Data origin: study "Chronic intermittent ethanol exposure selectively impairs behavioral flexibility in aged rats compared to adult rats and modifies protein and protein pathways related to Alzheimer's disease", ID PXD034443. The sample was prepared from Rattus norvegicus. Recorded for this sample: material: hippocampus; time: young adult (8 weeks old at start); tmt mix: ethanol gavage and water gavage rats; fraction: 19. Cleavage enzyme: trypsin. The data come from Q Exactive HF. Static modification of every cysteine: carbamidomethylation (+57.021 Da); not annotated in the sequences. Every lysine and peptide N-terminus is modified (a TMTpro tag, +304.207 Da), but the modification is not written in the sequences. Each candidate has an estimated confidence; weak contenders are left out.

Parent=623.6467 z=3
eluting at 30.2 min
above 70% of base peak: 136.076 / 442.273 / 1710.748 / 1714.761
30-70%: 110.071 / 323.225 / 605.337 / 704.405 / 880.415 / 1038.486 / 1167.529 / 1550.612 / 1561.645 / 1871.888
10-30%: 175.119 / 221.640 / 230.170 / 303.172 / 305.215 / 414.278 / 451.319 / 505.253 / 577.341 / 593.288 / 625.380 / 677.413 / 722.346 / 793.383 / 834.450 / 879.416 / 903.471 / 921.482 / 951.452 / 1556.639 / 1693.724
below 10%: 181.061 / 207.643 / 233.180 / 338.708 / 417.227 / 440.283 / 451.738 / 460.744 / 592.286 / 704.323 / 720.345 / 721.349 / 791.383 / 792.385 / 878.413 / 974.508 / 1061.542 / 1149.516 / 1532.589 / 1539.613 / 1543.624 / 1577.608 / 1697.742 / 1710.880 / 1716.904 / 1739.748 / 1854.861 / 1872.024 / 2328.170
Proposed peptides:
1) HYVESASAQSGCLR, 99%
Modifications: only the fixed ones; Chemical formula: C72[13C]7H126N22[15N]2O26S; Calculated mass: 1867.9171 Da; Precursor error: +0.6 ppm; Explained intensity: 34%; Bonds covered: 11 of 13; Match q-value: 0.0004; Protein's organism: Rattus norvegicus; Order taken from the database: G11-L13
Labelled peaks:
ion	m/z
y1	175.119
y4	505.253
y5	592.286
y6	720.345
y7	791.383
y8	878.413
b1	442.273
b1++	221.640
b2	605.337
b2++	303.172
b3	704.405
b4++	417.227
b5++	460.744
b5-H2O++	451.738
a1	414.278
a2	577.341
immonium H	110.071
immonium Y	136.076
cleaved tag	305.215